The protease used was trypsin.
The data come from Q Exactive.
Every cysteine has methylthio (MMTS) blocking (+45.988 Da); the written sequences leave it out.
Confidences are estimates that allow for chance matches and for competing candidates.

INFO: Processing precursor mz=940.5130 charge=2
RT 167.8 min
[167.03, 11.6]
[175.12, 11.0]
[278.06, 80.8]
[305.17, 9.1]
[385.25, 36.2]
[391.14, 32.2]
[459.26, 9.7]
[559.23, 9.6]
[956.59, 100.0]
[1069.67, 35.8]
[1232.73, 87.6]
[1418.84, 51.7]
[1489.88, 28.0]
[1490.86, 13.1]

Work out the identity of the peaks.
ion	m/z
y1 +R	175.12
y3 +PL	385.25
y8	956.59
y9 +L	1069.67
y10 +Y	1232.73
y12 +SV	1418.84
y13 +A	1489.88
b2 +CQ	278.06
b3 +L	391.14
int. LPTF	459.26

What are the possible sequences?
- CQLASVYLPTFLIPLR | confident, 99%

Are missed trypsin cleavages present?
It has none.

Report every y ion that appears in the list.
y1, y3, y8, y9, y10, y12 and y13.

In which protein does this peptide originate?
Efficient mitochondria targeting-associated protein 19 (EMA19, Q12155), residues 142 to 157.